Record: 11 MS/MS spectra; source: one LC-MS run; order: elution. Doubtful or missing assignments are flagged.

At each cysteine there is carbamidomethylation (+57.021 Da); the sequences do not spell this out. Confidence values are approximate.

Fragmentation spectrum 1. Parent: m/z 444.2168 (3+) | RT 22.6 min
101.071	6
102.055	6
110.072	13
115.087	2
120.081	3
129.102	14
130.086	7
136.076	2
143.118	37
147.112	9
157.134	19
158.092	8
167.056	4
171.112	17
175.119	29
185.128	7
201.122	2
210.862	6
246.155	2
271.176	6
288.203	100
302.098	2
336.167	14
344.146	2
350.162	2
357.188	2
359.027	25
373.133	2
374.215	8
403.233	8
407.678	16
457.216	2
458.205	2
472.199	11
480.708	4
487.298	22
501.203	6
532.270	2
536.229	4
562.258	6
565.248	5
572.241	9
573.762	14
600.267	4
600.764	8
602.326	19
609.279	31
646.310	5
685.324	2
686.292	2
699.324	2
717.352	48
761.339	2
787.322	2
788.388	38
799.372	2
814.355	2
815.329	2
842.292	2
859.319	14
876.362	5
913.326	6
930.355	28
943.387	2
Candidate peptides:
  LANRDDNEDLR (99%)
Molecular formula: C52H87N19O22
Precursor error: +0.9 ppm
Backbone bonds with an ion: 9 of 10
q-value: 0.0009
Observed mass: 1329.629 Da
Marked peaks:
175.119,y1
288.203,y2
403.233,y3
532.270,y4
646.310,y5
761.339,y6
876.362,y7
573.762,y9 2+
609.279,y10 2+
185.128,b2
685.324,b6
799.372,b7
158.092,y1-NH3
565.248,y9-NH3 2+
600.267,y10-H2O 2+
600.764,y10-NH3 2+
157.134,a2
271.176,a3
457.216,internal ANRD
501.203,internal NRDD
102.055,immonium E

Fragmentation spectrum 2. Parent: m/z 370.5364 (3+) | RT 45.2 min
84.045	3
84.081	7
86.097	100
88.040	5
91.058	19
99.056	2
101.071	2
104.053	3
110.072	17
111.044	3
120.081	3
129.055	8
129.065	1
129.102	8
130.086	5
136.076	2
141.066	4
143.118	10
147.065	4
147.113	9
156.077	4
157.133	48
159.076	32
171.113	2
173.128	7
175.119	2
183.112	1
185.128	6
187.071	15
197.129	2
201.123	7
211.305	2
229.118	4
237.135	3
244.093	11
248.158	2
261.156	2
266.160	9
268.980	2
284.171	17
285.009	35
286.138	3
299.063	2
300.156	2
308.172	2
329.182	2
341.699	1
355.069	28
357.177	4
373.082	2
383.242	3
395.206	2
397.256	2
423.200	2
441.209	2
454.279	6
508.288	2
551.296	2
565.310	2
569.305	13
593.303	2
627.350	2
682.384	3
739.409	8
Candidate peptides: no peptide assigned
Observed mass: 1108.587 Da

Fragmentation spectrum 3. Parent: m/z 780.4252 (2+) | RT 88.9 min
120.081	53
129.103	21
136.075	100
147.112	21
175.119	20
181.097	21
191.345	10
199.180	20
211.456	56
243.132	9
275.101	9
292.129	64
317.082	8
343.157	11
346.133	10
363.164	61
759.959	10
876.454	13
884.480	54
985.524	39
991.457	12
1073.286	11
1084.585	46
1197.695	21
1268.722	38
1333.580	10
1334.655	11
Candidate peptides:
  YQAIVTPIEIAGER (90%)
Molecular formula: C70H114N18O22
Precursor error: +0.2 ppm
Backbone bonds with an ion: 6 of 13
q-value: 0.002
Observed mass: 1558.836 Da
Marked peaks:
175.119,y1
884.480,y8
985.524,y9
1084.585,y10
1197.695,y11
1268.722,y12
292.129,b2
363.164,b3
275.101,b2-NH3
346.133,b3-NH3
243.132,internal IE
136.075,immonium Y

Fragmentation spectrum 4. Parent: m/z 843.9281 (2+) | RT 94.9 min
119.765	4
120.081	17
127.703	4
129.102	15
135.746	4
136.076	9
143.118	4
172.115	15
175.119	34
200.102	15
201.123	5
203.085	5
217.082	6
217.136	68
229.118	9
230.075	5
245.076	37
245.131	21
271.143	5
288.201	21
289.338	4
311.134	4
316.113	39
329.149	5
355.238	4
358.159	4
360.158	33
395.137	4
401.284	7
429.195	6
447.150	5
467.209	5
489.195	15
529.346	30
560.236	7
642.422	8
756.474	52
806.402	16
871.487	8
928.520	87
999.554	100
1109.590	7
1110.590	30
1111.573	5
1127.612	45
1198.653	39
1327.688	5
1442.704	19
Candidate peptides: no reliable match
Observed mass: 1685.842 Da

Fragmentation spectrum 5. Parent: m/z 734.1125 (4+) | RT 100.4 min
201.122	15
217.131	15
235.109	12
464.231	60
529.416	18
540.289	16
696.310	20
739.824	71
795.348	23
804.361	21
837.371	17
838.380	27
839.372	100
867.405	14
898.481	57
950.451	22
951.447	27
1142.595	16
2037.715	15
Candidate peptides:
  AIVKEEDIPFLAQSAYDDACRPGNPR via the M+1 peak (90%)
Molecular formula: C127H198N36O42S
Backbone bonds with an ion: 7 of 25
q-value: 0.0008
Observed mass: 2932.421 Da (M+1 peak)
Marked peaks:
540.289,y5
464.231,y8 2+
696.310,y12 2+
739.824,y13 2+
839.372,y15 2+
898.481,b8
1142.595,b10
795.348,y14-NH3 2+
235.109,internal AY

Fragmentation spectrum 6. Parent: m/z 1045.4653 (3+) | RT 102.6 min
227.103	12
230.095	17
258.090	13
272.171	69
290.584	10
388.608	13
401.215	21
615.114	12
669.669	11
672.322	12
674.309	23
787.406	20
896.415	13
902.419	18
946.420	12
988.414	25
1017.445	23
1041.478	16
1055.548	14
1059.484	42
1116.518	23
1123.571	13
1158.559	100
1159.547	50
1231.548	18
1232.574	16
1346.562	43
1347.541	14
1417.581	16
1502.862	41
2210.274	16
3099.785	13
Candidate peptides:
  FGPTLHDQYVPCGPFADDVDDLGTDEPR via the M+1 peak (90%)
Molecular formula: C137H197N35O48S
Backbone bonds with an ion: 13 of 27
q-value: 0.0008
Observed mass: 3133.374 Da (M+1 peak)
Marked peaks:
272.171,y2
401.215,y3
674.309,y6
787.406,y7
902.419,y8
1017.445,y9
1116.518,y10
1231.548,y11
1346.562,y12
1417.581,y13
988.414,y18 2+
896.415,b8
1059.484,b9
1158.559,b10
1041.478,b9-H2O
227.103,internal EP
230.095,internal PC-CO
258.090,internal PC

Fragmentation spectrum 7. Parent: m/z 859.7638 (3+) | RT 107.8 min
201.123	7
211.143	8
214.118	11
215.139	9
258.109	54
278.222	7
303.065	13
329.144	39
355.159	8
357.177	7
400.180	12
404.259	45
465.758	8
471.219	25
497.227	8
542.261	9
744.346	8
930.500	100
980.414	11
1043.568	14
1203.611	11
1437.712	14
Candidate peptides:
  AADAAAAIGEGLQSFCIPGSVADTRK via the M+1 peak (90%)
Molecular formula: C109H178N32O38S
Backbone bonds with an ion: 10 of 25
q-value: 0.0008
Observed mass: 2576.270 Da (M+1 peak)
Marked peaks:
404.259,y3
930.500,y9
465.758,y9 2+
1043.568,y10
1203.611,y11
1437.712,y13
258.109,b3
329.144,b4
400.180,b5
471.219,b6
542.261,b7
211.143,internal IP
214.118,internal AAA
357.177,internal IGEG

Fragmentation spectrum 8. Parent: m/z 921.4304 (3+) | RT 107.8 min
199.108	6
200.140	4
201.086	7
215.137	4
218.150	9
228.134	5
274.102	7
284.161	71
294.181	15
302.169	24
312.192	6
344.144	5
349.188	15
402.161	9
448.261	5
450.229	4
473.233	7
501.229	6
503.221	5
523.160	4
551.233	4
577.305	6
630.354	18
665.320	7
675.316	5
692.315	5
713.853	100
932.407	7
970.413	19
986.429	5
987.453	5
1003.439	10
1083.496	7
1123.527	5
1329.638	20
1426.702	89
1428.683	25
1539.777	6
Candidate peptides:
  SGEQVGPNYAPITAEYLDYDEVMAK via the M+2 peak (99%)
Molecular formula: C122H182N28O43S
Backbone bonds with an ion: 12 of 24
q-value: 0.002
Observed mass: 2761.269 Da (M+2 peak)
Marked peaks:
218.150,y2
349.188,y3
448.261,y4
577.305,y5
692.315,y6
970.413,y8
1083.496,y9
274.102,b3
402.161,b4
501.229,b5
932.407,b9
1003.439,b10
200.140,y2-H2O
987.453,y17-H2O 2+
986.429,b10-NH3
473.233,a5
294.181,internal PIT-H2O
312.192,internal PIT
344.144,internal DEV

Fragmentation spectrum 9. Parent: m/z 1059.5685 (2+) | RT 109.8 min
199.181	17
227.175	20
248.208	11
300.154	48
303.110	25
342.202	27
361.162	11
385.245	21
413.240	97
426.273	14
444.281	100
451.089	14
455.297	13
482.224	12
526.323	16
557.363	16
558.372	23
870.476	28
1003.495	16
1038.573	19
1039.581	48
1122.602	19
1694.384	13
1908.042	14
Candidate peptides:
  LLDAIIEYM(ox)PAPTDIPSIK via the M+2 peak (90%)
Molecular formula: C97H158N20O30S
Backbone bonds with an ion: 7 of 18
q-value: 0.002
Observed mass: 2117.122 Da (M+2 peak)
Marked peaks:
444.281,y4
557.363,y5
1038.573,y10
227.175,b2
342.202,b3
413.240,b4
526.323,b5
426.273,y4-H2O
199.181,a2
385.245,a4
300.154,internal LDA
482.224,internal PAPTD
558.372,y5 isotope
1039.581,y10 isotope

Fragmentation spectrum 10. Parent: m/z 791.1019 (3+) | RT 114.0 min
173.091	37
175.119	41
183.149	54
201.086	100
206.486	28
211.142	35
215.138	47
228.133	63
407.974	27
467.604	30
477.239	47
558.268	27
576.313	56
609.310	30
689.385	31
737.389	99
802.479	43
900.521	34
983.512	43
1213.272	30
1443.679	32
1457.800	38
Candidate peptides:
  EALEGAGLTAAELDKVLLVGGSTR via the M+1 peak (90%)
Molecular formula: C102H176N28O36
Backbone bonds with an ion: 7 of 23
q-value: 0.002
Observed mass: 2370.284 Da (M+1 peak)
Marked peaks:
175.119,y1
477.239,y5
576.313,y6
689.385,y7
802.479,y8
900.521,y18 2+
201.086,b2
173.091,a2
215.138,internal LT

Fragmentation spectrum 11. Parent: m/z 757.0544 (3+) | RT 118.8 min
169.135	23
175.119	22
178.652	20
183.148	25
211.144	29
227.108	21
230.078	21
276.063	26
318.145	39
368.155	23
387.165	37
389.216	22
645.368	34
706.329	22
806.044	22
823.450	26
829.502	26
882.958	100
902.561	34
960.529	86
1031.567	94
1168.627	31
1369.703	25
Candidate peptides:
  VPGYSPEAVAEHAMALALTANR via the M+1 peak (90%)
Molecular formula: C99H158N28O31S
Backbone bonds with an ion: 6 of 21
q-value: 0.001
Observed mass: 2268.141 Da (M+1 peak)
Marked peaks:
175.119,y1
645.368,y6
960.529,y9
1031.567,y10
1168.627,y11
882.958,y17 2+
169.135,a2
318.145,internal PGY

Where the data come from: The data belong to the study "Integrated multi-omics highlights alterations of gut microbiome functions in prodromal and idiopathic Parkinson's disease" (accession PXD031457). Conditions of this sample: organism: human gut metagenome; material: feces. Proteins were cut into peptides with trypsin. The spectra were recorded on Q Exactive HF.